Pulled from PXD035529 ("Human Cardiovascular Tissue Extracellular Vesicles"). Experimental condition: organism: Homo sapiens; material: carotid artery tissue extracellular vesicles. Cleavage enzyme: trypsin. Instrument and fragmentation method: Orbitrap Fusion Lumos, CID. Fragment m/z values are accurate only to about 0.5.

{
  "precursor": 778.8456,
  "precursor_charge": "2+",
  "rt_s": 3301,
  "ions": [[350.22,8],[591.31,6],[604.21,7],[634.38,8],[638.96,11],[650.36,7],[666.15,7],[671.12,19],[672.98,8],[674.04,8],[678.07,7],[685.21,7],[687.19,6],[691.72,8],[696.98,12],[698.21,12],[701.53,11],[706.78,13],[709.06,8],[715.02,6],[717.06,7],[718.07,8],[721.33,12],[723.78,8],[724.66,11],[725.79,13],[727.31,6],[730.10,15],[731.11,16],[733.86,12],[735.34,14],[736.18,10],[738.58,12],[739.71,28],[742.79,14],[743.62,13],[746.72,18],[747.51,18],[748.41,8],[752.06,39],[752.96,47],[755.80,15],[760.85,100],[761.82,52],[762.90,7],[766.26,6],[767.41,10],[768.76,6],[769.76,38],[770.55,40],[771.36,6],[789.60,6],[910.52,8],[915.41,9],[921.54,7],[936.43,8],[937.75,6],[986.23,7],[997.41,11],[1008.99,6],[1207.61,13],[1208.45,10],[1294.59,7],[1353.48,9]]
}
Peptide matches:
#1 DM[Oxidation]SPLSETEM[Dioxidation]ALGK	very low
Peaks accounted for:
769.76 prec-H2O^2
1207.61 y(11)
721.33 y(13)^2
638.96 y(12)-H2O^2
997.41 y(9)
1208.45 y(11) iso1
1353.48 b(12)
350.22 b(3)
910.52 y(8)
604.21 y(11)^2
1294.59 y(12)